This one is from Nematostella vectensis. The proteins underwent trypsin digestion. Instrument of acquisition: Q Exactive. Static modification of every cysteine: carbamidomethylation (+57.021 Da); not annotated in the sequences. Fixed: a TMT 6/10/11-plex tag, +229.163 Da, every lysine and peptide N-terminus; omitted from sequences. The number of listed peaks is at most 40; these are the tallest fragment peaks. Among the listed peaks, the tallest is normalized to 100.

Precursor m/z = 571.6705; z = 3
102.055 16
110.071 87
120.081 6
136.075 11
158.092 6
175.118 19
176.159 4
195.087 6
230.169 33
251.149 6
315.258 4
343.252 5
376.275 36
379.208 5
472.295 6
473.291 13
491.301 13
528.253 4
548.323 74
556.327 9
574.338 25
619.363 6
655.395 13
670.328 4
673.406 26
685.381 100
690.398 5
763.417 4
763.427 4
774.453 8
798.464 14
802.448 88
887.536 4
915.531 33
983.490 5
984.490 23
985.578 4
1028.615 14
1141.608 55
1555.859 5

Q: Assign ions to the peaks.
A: 376.275 is y1, 491.301 is y2, 548.323 is y3, 685.381 is y4, 798.464 is y5, 473.291 is b3, 574.338 is b4, 673.406 is b5, 802.448 is b6, 915.531 is b7, 1028.615 is b8, 556.327 is b4-H2O, 655.395 is b5-H2O, 774.453 is a6, 887.536 is a7, 195.087 is int. HG, 251.149 is int. LH, 102.055 is immonium E, 110.071 is immonium H, 230.169 is cleaved tag

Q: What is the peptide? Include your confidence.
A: SGVTVEILHGDK
Assignment confidence: 0.99
Lower-ranked matches: -

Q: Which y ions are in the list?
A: y1, y2, y3, y4 and y5.

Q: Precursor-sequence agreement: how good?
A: The error is +1.3 ppm, given a calculated m/z of 571.6698.

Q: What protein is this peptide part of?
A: MRH domain-containing protein (NEMVEDRAFT_v1g244980, A7SFU0), residues 782 to 793.

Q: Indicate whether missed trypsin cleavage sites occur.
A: There are none.